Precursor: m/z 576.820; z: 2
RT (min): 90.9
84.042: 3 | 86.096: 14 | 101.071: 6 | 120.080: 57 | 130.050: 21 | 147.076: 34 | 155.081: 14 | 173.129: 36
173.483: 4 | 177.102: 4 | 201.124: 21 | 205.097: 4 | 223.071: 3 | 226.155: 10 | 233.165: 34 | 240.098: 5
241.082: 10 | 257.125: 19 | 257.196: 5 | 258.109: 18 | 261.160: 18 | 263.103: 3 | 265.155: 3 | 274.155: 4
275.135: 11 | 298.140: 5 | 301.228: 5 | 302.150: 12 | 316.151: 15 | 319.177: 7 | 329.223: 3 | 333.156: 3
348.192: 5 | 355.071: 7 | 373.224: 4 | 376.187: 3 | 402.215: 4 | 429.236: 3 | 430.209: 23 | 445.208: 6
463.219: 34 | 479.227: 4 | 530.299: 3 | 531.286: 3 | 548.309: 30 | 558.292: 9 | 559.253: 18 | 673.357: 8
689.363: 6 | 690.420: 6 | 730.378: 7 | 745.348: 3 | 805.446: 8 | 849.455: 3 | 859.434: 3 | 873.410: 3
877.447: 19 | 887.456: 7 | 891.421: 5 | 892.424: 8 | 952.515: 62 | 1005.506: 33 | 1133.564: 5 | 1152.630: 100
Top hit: TVFDLPKFSV [high, 90%]
PTMs: none; Molecular formula: C56H85N11O15; Share of listed intensity explained: 44%; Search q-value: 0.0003; Taxon: Homo sapiens
Annotation:
84.042: 3 unknown | 86.096: 14 Imm-L/I | 101.071: 6 unknown | 120.080: 57 Imm-F | 130.050: 21 unknown | 147.076: 34 unknown | 155.081: 14 unknown | 173.129: 36 a_2
173.483: 4 unknown | 177.102: 4 unknown | 201.124: 21 b_2 | 205.097: 4 unknown | 223.071: 3 unknown | 226.155: 10 unknown | 233.165: 34 unknown | 240.098: 5 unknown
241.082: 10 unknown | 257.125: 19 unknown | 257.196: 5 unknown | 258.109: 18 unknown | 261.160: 18 unknown | 263.103: 3 unknown | 265.155: 3 unknown | 274.155: 4 unknown
275.135: 11 unknown | 298.140: 5 unknown | 301.228: 5 unknown | 302.150: 12 unknown | 316.151: 15 unknown | 319.177: 7 unknown | 329.223: 3 unknown | 333.156: 3 unknown
348.192: 5 b_3 | 355.071: 7 unknown | 373.224: 4 PKF internal | 376.187: 3 FDL internal | 402.215: 4 unknown | 429.236: 3 unknown | 430.209: 23 unknown | 445.208: 6 b_4-H2O
463.219: 34 b_4 | 479.227: 4 unknown | 530.299: 3 unknown | 531.286: 3 unknown | 548.309: 30 unknown | 558.292: 9 b_5-H2O | 559.253: 18 unknown | 673.357: 8 b_6
689.363: 6 unknown | 690.420: 6 y_6 | 730.378: 7 unknown | 745.348: 3 unknown | 805.446: 8 y_7 | 849.455: 3 unknown | 859.434: 3 unknown | 873.410: 3 unknown
877.447: 19 unknown | 887.456: 7 unknown | 891.421: 5 unknown | 892.424: 8 unknown | 952.515: 62 y_8 | 1005.506: 33 unknown | 1133.564: 5 unknown | 1152.630: 100 precursor

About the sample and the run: Derived from Homo sapiens. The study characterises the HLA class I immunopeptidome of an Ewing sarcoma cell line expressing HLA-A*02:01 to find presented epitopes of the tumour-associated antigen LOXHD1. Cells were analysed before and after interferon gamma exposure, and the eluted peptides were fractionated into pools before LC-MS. Experimental condition: run type: fraction series; strain: SK-N-MC expressing HLA-A*02:01; material: cells; health: Ewing sarcoma; treatment: untreated; extract: HLA class I peptides (bb7.2 immunoprecipitation); fraction: 6. The peptides under study were measured in the absence of a protease digestion step. Spectra were acquired on Orbitrap Fusion.